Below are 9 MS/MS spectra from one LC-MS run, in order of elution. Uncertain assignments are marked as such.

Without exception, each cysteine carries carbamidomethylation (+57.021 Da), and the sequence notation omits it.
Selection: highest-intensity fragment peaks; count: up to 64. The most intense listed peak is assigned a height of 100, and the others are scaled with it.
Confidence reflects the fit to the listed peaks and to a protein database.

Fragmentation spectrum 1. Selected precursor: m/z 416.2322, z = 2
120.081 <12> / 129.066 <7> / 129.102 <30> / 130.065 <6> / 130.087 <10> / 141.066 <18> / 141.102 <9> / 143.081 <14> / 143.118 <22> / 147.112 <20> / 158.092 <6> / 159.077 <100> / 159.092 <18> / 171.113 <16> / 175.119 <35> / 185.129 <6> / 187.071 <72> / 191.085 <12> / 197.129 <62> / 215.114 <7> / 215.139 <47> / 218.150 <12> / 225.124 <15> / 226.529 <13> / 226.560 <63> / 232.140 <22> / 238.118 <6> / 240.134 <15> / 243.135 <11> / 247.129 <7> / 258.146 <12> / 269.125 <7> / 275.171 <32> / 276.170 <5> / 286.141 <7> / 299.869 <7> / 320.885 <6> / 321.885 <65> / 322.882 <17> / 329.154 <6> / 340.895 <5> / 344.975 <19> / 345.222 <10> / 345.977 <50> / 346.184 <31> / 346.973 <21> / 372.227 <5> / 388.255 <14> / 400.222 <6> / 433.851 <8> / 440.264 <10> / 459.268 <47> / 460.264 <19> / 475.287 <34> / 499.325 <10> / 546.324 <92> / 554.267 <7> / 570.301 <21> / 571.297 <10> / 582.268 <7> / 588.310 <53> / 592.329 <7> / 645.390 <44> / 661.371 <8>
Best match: DAVASLGAK
P(correct): 99%
Explained peaks: 147.112 y_1; 218.150 y_2; 275.171 y_3; 388.255 y_4; 475.287 y_5; 546.324 y_6; 645.390 y_7; 187.071 b_2; 286.141 b_3; 129.102 y_1-H2O; 130.087 y_1-NH3; 159.077 a_2; 258.146 a_3

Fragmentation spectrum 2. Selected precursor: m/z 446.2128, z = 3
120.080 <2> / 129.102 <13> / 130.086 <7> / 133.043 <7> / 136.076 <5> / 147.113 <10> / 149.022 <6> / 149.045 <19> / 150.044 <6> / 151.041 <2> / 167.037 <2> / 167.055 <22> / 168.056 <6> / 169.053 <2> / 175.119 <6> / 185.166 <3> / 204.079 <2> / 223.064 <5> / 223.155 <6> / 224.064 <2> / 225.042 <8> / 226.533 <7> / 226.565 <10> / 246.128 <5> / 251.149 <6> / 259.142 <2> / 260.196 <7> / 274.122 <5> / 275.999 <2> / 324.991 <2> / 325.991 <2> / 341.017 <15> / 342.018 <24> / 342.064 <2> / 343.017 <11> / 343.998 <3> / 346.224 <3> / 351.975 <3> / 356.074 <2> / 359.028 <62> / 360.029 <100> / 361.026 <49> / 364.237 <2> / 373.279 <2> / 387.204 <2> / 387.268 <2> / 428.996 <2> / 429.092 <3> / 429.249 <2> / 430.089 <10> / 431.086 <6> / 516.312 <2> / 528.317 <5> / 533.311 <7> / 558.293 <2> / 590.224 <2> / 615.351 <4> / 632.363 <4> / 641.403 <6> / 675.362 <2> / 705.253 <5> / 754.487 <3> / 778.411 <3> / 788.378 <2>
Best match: CAKDDDVCILK
P(correct): 90%
Explained peaks: 147.113 y_1; 260.196 y_2; 373.279 y_3; 533.311 y_4; 590.224 b_5; 705.253 b_6; 129.102 y_1-H2O; 130.086 y_1-NH3; 615.351 y_5-NH3; 133.043 a_1; 204.079 a_2

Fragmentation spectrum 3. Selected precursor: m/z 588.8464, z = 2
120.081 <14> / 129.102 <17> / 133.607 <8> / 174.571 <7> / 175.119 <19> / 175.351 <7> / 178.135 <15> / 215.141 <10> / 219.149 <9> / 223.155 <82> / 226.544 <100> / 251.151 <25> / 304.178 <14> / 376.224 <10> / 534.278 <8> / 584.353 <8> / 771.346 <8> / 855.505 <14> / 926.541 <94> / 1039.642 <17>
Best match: HIATAVAGLAPR
P(correct): 90%
Explained peaks: 175.119 y_1; 584.353 y_6; 855.505 y_9; 926.541 y_10; 251.151 b_2; 304.178 b_3-H2O; 223.155 a_2

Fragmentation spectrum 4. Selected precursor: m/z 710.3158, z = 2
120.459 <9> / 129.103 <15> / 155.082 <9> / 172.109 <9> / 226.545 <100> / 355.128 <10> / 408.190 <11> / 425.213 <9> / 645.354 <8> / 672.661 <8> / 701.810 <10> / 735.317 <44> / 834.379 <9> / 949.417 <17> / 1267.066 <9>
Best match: QADGVDVPACEMK
P(correct): 90%
Explained peaks: 735.317 y_6; 834.379 y_7; 949.417 y_8; 129.103 y_1-H2O; 355.128 b_4-NH3; 172.109 a_2; 701.810 p-NH3²⁺

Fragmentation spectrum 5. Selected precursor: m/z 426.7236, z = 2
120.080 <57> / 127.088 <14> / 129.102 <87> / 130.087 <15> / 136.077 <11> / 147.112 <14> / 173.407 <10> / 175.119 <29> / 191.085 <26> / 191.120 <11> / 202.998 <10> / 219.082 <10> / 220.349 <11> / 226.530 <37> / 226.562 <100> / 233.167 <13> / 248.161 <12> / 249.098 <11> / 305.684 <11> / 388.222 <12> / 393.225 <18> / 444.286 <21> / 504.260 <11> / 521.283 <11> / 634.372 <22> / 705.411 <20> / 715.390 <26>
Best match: M(ox)ALQFAR
P(correct): 99%
Explained peaks: 175.119 y_1; 393.225 y_3; 521.283 y_4; 634.372 y_5; 705.411 y_6; 219.082 b_2; 504.260 y_4-NH3; 191.085 a_2; 120.080 imm. F

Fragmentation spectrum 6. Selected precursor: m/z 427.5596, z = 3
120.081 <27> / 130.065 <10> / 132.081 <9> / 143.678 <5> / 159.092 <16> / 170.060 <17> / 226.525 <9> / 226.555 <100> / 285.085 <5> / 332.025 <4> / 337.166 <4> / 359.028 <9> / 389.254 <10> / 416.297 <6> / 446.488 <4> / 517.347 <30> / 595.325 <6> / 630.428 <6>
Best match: WDSDFLTLRK
P(correct): 90%
Explained peaks: 416.297 y_3; 517.347 y_4; 630.428 y_5; 389.254 y_6²⁺; 120.081 imm. F; 159.092 imm. W

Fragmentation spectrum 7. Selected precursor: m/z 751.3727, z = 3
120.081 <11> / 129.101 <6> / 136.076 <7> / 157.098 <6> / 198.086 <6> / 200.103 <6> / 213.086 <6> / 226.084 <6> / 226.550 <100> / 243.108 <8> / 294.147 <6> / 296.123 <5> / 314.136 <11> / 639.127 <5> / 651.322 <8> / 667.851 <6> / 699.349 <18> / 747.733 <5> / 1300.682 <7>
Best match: QNPDTIVSPPTDWGTVLHM(ox)K
P(correct): 60%
Other possibilities: none of these (40%)
Explained peaks: 294.147 y_2; 699.349 y_12²⁺; 243.108 b_2; 129.101 y_1-H2O; 226.084 b_2-NH3; 651.322 b_6-H2O

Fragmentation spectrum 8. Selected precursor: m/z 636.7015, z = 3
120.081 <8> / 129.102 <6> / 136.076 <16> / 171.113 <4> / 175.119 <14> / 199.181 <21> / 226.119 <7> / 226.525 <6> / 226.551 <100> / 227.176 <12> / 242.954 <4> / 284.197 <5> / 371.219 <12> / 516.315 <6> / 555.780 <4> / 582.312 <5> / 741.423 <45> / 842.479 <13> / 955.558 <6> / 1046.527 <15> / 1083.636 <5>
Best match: LLGVTNVQQLTPQLVER
P(correct): 99%
Explained peaks: 175.119 y_1; 516.315 y_4; 741.423 y_6; 371.219 y_6²⁺; 842.479 y_7; 955.558 y_8; 227.176 b_2; 284.197 b_3; 199.181 a_2; 171.113 int. LG; 226.119 int. PQ

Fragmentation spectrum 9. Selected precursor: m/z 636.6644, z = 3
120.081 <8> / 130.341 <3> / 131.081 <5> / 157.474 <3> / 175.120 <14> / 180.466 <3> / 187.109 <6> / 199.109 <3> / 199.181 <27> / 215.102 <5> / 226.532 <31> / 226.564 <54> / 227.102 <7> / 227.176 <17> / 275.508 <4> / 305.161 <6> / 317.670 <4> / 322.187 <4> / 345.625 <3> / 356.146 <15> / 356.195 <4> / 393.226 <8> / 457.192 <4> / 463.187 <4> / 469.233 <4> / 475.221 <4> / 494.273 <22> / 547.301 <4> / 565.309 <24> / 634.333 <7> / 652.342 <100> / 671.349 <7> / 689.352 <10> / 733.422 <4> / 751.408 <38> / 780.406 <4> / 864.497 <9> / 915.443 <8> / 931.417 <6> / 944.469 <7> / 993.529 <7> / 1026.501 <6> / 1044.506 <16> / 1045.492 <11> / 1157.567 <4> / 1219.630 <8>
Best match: LIVDM(ox)TPEELVSATAFR
P(correct): 99%
Explained peaks: 175.120 y_1; 322.187 y_2; 393.226 y_3; 494.273 y_4; 565.309 y_5; 652.342 y_6; 751.408 y_7; 864.497 y_8; 993.529 y_9; 1219.630 y_11; 227.176 b_2; 689.352 b_6; 915.443 b_8; 1044.506 b_9; 1157.567 b_10; 305.161 y_2-NH3; 547.301 y_5-H2O; 634.333 y_6-H2O; 317.670 y_6-H2O²⁺; 671.349 b_6-H2O; 1026.501 b_9-H2O; 199.181 a_2; 187.109 int. VS; 199.109 int. TP; 215.102 int. VD; 227.102 int. PE; 356.146 int. PEE; 457.192 int. TPEE; 463.187 int. VDM(ox)T; 469.233 int. PEEL; 475.221 int. IVDM(ox); 120.081 imm. F

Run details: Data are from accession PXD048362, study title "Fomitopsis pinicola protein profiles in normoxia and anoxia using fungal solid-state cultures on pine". The origin of the sample is Fomitopsis pinicola. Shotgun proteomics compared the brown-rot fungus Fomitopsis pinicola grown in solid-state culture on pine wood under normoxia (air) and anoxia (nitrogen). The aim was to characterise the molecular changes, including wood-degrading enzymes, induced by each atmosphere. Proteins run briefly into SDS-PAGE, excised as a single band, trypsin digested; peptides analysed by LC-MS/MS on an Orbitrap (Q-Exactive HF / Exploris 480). Proteolysis: trypsin. The instrument used was Orbitrap Exploris 480.